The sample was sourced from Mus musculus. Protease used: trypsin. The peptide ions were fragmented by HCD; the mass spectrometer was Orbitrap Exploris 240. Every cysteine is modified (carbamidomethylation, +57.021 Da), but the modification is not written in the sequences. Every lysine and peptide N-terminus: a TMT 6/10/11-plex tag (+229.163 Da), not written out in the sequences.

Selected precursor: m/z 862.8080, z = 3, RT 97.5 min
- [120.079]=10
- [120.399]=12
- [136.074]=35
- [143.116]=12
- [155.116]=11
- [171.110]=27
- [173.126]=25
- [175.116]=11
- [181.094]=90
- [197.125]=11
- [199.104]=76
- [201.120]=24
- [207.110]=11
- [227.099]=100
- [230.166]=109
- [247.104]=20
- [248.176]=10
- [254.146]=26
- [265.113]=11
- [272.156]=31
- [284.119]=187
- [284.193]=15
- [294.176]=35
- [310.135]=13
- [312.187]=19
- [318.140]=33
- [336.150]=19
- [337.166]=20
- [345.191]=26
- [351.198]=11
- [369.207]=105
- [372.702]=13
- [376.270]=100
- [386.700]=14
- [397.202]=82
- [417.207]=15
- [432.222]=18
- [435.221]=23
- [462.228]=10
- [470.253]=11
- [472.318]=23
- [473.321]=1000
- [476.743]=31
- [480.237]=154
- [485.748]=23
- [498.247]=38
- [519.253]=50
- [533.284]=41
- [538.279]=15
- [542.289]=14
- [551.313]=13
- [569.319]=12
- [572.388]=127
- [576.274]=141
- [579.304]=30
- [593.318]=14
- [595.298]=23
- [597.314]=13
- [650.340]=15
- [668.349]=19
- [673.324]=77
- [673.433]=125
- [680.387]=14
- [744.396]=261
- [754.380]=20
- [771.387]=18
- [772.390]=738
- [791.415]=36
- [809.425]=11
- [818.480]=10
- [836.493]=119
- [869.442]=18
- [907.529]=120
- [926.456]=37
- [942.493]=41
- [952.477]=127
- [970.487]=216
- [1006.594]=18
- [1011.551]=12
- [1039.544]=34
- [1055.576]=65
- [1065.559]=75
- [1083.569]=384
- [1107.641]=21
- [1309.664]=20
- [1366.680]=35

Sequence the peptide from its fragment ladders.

The precursor ion at m/z 862.8080 carries charge 3+, so its neutral mass is 2585.402 Da.

Start at 19.018 (water plus a proton) and follow the y series from the C-terminus:
y1 376.270: +357.252 = K(+229.16)
y2 473.321: +97.051 = P
y3 572.388: +99.067 = V
y4 673.433: +101.045 = T
y5 836.493: +163.060 = Y
y6 907.529: +71.036 = A
y7 1006.594: +99.065 = V
y8 1107.641: +101.047 = T
Last y -> MH+ (whole peptide): 1478.77 = an unassigned stretch

b series (read from the N-terminus; start 1.007, a proton):
b1 345.191: +344.184 = a gap consistent with D, after taking off the terminal +229.16
b2 432.222: +87.031 = S
b3 519.253: +87.031 = S
b4 576.274: +57.021 = G
b5 673.324: +97.050 = P
b6 772.390: +99.066 = V
b7 869.442: +97.052 = P
b8 970.487: +101.045 = T
b9 1083.569: +113.082 = L/I
b11 1309.664: +226.095 = a gap (could be E + P, in either order)
b12 1366.680: +57.016 = G

The complement of y 1107.641 lies 113.10 from b 1366.680: L/I

That gives [344.184 Da]SSGPVPTL[226.095 Da]GLTVAYTVPK; these steps do not settle the rest. Each L may be isoleucine.

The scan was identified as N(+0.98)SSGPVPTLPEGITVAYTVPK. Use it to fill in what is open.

344.184: (+229.16)-N(+0.98), 344.190 by calculation
226.095: PE, 226.095 by calculation
Calculated mass 2585.436 Da; observed 2585.402 Da.

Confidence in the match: almost certain, 99%
What each peak is:
376.270  y1
473.321  y2
572.388  y3
673.433  y4
836.493  y5
907.529  y6
1006.594  y7
1107.641  y8
345.191  b1
432.222  b2
519.253  b3
576.274  b4
673.324  b5
772.390  b6
869.442  b7
970.487  b8
1083.569  b9
1309.664  b11
1366.680  b12
818.480  y5-H2O
754.380  b6-H2O
952.477  b8-H2O
1065.559  b9-H2O
744.396  a6
942.493  a8
1055.576  a9
143.116  internal GI-CO
171.110  internal GI
173.126  internal TV-CO
181.094  internal PT-H2O
197.125  internal PV
199.104  internal PT
201.120  internal TV
227.099  internal PE
247.104  internal YT-H2O
254.146  internal GPV
265.113  internal YT
272.156  internal GIT
284.119  internal PEG
294.176  internal PVP
312.187  internal PTL
318.140  internal AYT-H2O
336.150  internal AYT
351.198  internal GPVP
397.202  internal LPEG
498.247  internal PEGIT
538.279  internal PTLPE
595.298  internal PTLPEG
597.314  internal PEGITV
136.074  immonium Y
230.166  cleaved tag